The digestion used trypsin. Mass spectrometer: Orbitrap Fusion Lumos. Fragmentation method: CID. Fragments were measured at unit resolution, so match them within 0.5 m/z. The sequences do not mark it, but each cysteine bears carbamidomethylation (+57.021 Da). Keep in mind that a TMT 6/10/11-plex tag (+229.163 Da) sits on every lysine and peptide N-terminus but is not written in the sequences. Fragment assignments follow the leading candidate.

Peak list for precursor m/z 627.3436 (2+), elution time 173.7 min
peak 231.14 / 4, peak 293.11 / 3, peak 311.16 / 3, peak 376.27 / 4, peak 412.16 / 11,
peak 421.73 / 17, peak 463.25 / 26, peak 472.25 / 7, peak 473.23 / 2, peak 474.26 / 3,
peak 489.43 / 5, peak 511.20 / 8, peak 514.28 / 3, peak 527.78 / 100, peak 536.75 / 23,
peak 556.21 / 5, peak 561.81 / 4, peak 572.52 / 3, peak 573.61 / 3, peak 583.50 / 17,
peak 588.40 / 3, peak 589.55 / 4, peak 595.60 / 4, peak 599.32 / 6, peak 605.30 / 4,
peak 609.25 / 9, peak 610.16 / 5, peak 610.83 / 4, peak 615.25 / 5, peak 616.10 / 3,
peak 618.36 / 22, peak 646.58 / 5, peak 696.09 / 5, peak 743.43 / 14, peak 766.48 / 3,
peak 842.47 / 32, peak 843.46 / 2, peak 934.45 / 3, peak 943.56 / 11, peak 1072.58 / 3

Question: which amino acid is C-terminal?
Y, tyrosine.

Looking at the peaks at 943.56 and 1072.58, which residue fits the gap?
Measured gap 129.02 versus residue mass 129.04: a match to glutamate (E).

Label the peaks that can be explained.
311.16 (y2), 412.16 (y3), 511.20 (y4), 743.43 (b5), 842.47 (b6), 943.56 (b7), 1072.58 (b8), 293.11 (y2-H2O), 618.36 (parent-H2O^2), 843.46 (b6 13C)

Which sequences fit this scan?
LTEAVVTEY, probability 99%

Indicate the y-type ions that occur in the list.
y2, y3 and y4.